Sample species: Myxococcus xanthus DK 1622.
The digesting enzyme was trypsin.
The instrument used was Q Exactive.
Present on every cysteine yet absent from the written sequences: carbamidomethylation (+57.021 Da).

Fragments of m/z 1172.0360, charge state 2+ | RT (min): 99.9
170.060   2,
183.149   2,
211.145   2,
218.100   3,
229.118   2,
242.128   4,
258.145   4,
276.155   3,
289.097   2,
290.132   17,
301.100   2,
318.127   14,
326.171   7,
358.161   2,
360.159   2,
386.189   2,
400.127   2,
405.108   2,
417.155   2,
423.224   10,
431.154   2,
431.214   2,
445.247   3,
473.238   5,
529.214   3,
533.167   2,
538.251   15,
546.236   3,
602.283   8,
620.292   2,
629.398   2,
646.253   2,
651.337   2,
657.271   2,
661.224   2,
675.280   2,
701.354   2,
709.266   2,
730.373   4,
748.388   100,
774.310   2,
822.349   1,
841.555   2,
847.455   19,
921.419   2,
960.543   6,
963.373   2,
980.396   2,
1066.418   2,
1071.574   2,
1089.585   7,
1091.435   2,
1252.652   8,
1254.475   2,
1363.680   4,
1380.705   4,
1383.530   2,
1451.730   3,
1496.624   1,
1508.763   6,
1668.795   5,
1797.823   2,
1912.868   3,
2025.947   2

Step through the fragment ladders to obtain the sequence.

The precursor has m/z 1172.0360 and charge 2+, which gives a neutral mass of 2342.057 Da.

Here is the y series, read from the C-terminus and starting from water plus a proton (19.018):
y2 276.155: +257.137 = a mass that would fit E + K, or R + T
y3 423.224: +147.069 = F
y4 538.251: +115.027 = D
y5 651.337: +113.086 = L/I
y6 748.388: +97.051 = P
y7 847.455: +99.067 = V
y8 960.543: +113.088 = L/I
y9 1089.585: +129.042 = E
y10 1252.652: +163.067 = Y
y11 1380.705: +128.053 = Q
y12 1451.730: +71.025 = A
y13 1508.763: +57.033 = G
y14 1668.795: +160.032 = C(+57.02)
y15 1797.823: +129.028 = E
y16 1912.868: +115.045 = D
y17 2025.947: +113.079 = L/I
MH+ exceeds the last y ion by 317.12, corresponding to a mass that would fit M + W

b series, read from the N-terminus, starting from a proton (1.007):
b2 318.127: +317.120 = a mass that would fit M + W
b3 431.214: +113.087 = L/I
b4 546.236: +115.022 = D
b5 675.280: +129.044 = E
b 963.373: +288.093 = a mass that would fit C(+57.02) + Q
b 1091.435: +128.062 = Q
b 1383.530: +292.095 = a mass that would fit E + Y
b 1496.624: +113.094 = L/I

Partial sequence: (317.120 Da)LDECGAQYELVPLDF(257.137 Da). L is written for L/I.

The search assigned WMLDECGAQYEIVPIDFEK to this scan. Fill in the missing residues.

WM accounts for the 317.120 gap (calc. 317.120).
EK accounts for the 257.137 gap (calc. 257.138).
The peptide's calculated mass is 2342.060 Da.

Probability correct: 0.99
Matched peaks: int(PI-28) 183.149; int(PI) 211.145; int(LD) 229.118; y2-18 258.145; y2 276.155; int(CGA) 289.097; a2 290.132; b2 318.127; int(PID) 326.171; int(LDE) 358.161; int(MLD) 360.159; int(DEC) 405.108; int(CGAQ) 417.155; y3 423.224; b3 431.214; int(PIDF) 473.238; y4 538.251; b4 546.236; int(PIDFE) 602.283; y5 651.337; b5-18 657.271; b5 675.280; y6-18 730.373; y6 748.388; y7 847.455; y8 960.543; b8 963.373; y9-18 1071.574; y9 1089.585; b9 1091.435; y10 1252.652; b10 1254.475; y11-17 1363.680; y11 1380.705; b11 1383.530; y12 1451.730; b12 1496.624; y13 1508.763; y14 1668.795; y15 1797.823; y16 1912.868; y17 2025.947